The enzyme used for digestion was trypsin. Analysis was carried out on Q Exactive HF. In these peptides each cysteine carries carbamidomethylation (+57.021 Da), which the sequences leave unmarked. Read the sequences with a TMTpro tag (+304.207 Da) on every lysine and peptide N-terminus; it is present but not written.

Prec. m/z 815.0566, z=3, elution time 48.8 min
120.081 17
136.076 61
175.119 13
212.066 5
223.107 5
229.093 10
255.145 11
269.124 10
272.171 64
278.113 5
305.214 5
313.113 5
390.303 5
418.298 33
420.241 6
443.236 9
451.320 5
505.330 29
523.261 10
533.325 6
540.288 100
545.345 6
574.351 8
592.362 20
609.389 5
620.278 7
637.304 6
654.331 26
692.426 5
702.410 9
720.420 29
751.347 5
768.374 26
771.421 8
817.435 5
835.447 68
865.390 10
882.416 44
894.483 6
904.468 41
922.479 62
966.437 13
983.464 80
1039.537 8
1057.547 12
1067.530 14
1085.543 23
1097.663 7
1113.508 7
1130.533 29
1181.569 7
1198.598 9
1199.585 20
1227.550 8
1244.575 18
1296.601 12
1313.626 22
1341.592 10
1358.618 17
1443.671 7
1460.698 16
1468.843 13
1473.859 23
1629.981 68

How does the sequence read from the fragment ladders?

Since the precursor at m/z 815.0566 has charge 3+, its neutral mass is 2442.148 Da.

We read the y series from the C-terminus, starting from water plus a proton (19.018):
y1 175.119: +156.101 = R
y2 272.171: +97.052 = P
y4 443.236: +171.065 = perhaps G + N (order unknown)
y5 540.288: +97.052 = P
y6 654.331: +114.043 = N
y7 768.374: +114.043 = N
y8 882.416: +114.042 = N
y9 983.464: +101.048 = T
y10 1130.533: +147.069 = F
y11 1244.575: +114.042 = N
y12 1358.618: +114.043 = N
The gap from the last y ion to the whole peptide (MH+) is 1084.54, which corresponds to an unassigned stretch

In the b series, reading runs from the N-terminus and begins at a proton (1.007):
b1 418.298: +417.291 = L/I with the terminal +304.21
b2 505.330: +87.032 = S
b3 592.362: +87.032 = S
b4 720.420: +128.058 = Q
b5 835.447: +115.027 = D
b6 922.479: +87.032 = S
b7 1085.543: +163.064 = Y
b8 1199.585: +114.042 = N
b9 1313.626: +114.041 = N
b10 1460.698: +147.072 = F

Reading, N- to C-terminus: LSSQDSYNNFTNNNP<gap 171.065>PR (unresolved stretches are given as masses). L = Leu or Ile.

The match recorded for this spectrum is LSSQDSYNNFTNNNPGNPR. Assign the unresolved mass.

- GN: calculated 171.064, observed 171.065
Calculated mass 2442.148 Da; observed 2442.148 Da.

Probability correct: 99%
Ions assigned: 120.081 [imm F] | 136.076 [imm Y] | 175.119 [y1+] | 229.093 [int NN] | 255.145 [y2-NH3+] | 269.124 [int NPG] | 272.171 [y2+] | 278.113 [int YN] | 305.214 [intact tag] | 390.303 [a1+] | 418.298 [b1+] | 443.236 [y4+] | 505.330 [b2+] | 523.261 [y5-NH3+] | 540.288 [y5+] | 574.351 [b3-H2O+] | 592.362 [b3+] | 637.304 [y6-NH3+] | 654.331 [y6+] | 692.426 [a4+] | 702.410 [b4-H2O+] | 720.420 [b4+] | 751.347 [y7-NH3+] | 768.374 [y7+] | 817.435 [b5-H2O+] | 835.447 [b5+] | 865.390 [y8-NH3+] | 882.416 [y8+] | 894.483 [a6+] | 904.468 [b6-H2O+] | 922.479 [b6+] | 966.437 [y9-NH3+] | 983.464 [y9+] | 1057.547 [a7+] | 1067.530 [b7-H2O+] | 1085.543 [b7+] | 1113.508 [y10-NH3+] | 1130.533 [y10+] | 1181.569 [b8-H2O+] | 1199.585 [b8+] | 1227.550 [y11-NH3+] | 1244.575 [y11+] | 1296.601 [b9-NH3+] | 1313.626 [b9+] | 1341.592 [y12-NH3+] | 1358.618 [y12+] | 1443.671 [b10-NH3+] | 1460.698 [b10+]